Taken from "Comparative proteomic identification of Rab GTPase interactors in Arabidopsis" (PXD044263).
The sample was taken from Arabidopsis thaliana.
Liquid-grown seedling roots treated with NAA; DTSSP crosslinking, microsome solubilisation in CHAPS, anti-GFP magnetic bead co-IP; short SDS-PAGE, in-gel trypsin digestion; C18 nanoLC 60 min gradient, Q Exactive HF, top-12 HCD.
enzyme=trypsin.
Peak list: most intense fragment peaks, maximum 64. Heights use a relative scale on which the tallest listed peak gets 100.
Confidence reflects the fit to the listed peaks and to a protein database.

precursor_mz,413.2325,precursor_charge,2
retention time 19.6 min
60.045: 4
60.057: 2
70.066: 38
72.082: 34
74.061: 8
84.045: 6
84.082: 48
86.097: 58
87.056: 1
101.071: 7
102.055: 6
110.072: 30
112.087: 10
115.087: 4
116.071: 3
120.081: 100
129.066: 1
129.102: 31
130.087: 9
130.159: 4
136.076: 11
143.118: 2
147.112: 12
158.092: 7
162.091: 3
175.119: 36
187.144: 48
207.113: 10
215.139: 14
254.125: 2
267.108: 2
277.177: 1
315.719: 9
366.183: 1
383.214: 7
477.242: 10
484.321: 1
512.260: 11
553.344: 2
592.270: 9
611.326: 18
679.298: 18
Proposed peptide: TLVEHAR
Estimated confidence: 0.95
Modifications: none | Formula: C35H60N12O11 | Matched intensity: 46% | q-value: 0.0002 | Neutral mass: 824.450 Da | Residues the ladder does not order: T1-L2, H5-A6
Assignments: 72.082: V immonium, 74.061: a1, 84.045: E-H2O immonium, 86.097: L/I immonium, 102.055: E immonium, 110.072: H immonium, 112.087: R-NH3 immonium, 158.092: y1-NH3, 175.119: y1, 187.144: a2, 215.139: b2, 267.108: internal-EH, 383.214: y3, 512.260: y4, 611.326: y5